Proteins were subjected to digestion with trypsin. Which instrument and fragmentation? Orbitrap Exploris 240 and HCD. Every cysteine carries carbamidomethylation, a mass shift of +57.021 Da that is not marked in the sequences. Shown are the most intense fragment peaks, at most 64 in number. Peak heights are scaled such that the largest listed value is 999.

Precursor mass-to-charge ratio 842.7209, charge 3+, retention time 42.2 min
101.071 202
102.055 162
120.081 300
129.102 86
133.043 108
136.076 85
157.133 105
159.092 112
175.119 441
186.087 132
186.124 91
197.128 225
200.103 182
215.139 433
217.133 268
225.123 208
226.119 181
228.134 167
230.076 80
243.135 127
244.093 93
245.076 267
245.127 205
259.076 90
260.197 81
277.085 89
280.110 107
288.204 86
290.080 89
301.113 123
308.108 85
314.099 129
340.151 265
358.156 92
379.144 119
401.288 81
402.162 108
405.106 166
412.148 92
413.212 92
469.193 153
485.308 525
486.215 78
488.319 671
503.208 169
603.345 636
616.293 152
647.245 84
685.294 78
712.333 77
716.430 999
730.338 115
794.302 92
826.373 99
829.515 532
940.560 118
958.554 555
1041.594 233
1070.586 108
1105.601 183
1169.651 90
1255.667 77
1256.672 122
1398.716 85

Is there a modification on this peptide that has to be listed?
Yes, this peptide carries oxidation on M13.

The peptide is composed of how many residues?
A total of 21 residues.

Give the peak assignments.
716.430 y6
488.319 y4
603.345 y5
958.554 y8
829.515 y7
175.119 y1
215.139 a2
120.081 F immonium
245.076 int(DE)
340.151 b3-H2O
1041.594 y9-CH4SO
225.123 b2-H2O
101.071 Q immonium
1105.601 y9
200.103 int(AQ)
405.106 int(DEC)
102.055 a1
469.193 b4-H2O
186.087 int(AN)
243.135 b2
301.113 int(AND)
379.144 int(CFA)
133.043 C(cam) immonium
280.110 int(CF-CO)
244.093 int(DQ)
794.302 b6
1169.651 y10-CH4SO
259.076 int(M(+15.99)E-H2O)
277.085 int(M(+15.99)E)
290.080 int(EC)
288.204 y2
308.108 int(CF)
1398.716 y12-CH4SO
401.288 y3
230.076 int(ND)

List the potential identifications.
1. ELDECFAQANDQM(+15.99)EILDSLIR [0.99]

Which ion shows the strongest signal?
The peak at m/z 716.430 is assigned to y6, which represents the last 6 residues (LDSLIR), charge 1+.

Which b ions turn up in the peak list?
b2 and b6.